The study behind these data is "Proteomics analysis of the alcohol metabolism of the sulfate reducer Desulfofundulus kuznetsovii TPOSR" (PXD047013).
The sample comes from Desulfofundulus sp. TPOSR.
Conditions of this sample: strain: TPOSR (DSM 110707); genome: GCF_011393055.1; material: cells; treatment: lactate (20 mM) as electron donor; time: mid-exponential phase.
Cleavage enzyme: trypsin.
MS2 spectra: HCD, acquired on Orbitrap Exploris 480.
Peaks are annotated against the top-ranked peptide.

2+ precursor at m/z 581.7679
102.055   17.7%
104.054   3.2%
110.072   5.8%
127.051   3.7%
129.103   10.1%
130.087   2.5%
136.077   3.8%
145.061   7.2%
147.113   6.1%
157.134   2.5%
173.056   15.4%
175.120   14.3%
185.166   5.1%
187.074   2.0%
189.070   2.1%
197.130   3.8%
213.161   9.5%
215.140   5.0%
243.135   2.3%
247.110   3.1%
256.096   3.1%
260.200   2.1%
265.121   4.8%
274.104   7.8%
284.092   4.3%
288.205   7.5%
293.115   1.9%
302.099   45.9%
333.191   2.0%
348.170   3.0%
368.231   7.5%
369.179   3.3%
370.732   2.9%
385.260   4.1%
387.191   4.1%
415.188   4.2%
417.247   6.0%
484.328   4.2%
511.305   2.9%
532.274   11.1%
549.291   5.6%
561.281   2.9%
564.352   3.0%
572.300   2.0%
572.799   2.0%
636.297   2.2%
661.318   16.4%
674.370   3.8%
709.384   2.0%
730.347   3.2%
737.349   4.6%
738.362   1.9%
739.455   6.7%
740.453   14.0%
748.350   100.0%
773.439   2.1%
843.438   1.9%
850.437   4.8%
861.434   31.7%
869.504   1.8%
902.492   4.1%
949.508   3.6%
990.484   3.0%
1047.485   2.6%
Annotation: 175.120: y1, 288.205: y2, 417.247: y3, 532.274: y4, 661.318: y5, 748.350: y6, 861.434: y7, 990.484: y8, 173.056: b2, 302.099: b3, 415.188: b4, 284.092: b3-H2O, 145.061: a2, 274.104: a3, 387.191: a4, 187.074: internal GE, 215.140: internal EI-CO, 243.135: internal EI, 102.055: immonium E
Peptide matches:
#1 N[Deamidated]GEISEDELR (99%)
Modifications: deamidation on N1
Precursor mass error: +5.4 ppm
Matched intensity: 63%
Cleavages seen: 8 of 9
Order not fixed by the main ion series: N1-G2